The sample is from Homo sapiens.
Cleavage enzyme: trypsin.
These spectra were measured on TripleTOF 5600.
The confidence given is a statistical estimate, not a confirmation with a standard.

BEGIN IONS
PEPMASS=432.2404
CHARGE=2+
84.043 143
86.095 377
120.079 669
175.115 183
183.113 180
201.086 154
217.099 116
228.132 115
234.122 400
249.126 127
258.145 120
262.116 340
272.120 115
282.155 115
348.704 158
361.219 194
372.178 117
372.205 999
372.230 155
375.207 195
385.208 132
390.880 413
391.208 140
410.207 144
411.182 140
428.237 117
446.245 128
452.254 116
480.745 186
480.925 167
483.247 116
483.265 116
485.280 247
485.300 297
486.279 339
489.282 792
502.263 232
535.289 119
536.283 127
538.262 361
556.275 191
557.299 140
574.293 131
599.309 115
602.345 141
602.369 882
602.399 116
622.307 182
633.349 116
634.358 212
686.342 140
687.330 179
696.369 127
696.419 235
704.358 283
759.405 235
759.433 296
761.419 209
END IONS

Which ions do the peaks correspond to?
y1 +R (175.115); y3 +SV (361.219); y4 +Q (489.282); y5 +I (602.369); b2 +NF (262.116); b3 +I (375.207); a2 (234.122); imm. L/I (86.095); imm. F (120.079)

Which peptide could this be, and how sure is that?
{"NFIQSVR": "85%", "NFIVQSR": "10%"}
The fragments do not clearly separate these candidates.

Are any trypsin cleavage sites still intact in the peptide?
None were missed.

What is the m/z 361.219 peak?
The peak at m/z 361.219 is the ion y3, which here means the last 3 residues (SVR), charge 1+.

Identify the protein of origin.
Histone deacetylase complex subunit SAP30L (SAP30L, Q9HAJ7), residues 79 to 85.

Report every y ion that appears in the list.
y1, y3, y4 and y5.